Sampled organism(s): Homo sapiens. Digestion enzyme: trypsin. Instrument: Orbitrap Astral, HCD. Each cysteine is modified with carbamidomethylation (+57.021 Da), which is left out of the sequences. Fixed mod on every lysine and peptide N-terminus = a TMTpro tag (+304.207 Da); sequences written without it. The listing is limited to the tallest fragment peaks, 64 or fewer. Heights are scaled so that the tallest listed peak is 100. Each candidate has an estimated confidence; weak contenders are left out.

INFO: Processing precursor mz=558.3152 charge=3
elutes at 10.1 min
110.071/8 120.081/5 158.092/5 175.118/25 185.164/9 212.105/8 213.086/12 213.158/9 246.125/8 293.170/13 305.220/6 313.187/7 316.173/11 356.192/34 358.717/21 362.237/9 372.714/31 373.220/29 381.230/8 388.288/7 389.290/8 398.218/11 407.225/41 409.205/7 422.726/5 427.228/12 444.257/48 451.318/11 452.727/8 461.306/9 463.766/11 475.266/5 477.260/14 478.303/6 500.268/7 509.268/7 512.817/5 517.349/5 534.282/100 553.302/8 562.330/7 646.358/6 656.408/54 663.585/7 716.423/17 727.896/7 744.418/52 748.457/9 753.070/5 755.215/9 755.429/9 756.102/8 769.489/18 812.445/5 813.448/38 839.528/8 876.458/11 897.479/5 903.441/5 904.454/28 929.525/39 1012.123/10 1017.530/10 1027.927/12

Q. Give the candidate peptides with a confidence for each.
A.
1. GDGPICLVLAPTR (prob. 0.99)

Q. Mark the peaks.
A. y_1 = 175.118 | y_3 = 373.220 | y_4 = 444.257 | y_6 = 656.408 | y_7 = 769.489 | y_8 = 929.525 | b_1 = 362.237 | b_2 = 477.260 | b_3 = 534.282 | b_5 = 744.418 | b_6 = 904.454 | b_7 = 1017.530 | y_1-NH3 = 158.092 | y_3-NH3 = 356.192 | y_4-NH3 = 427.228 | a_5 = 716.423 | a_6 = 876.458 | LV-CO internal = 185.164 | LV internal = 213.158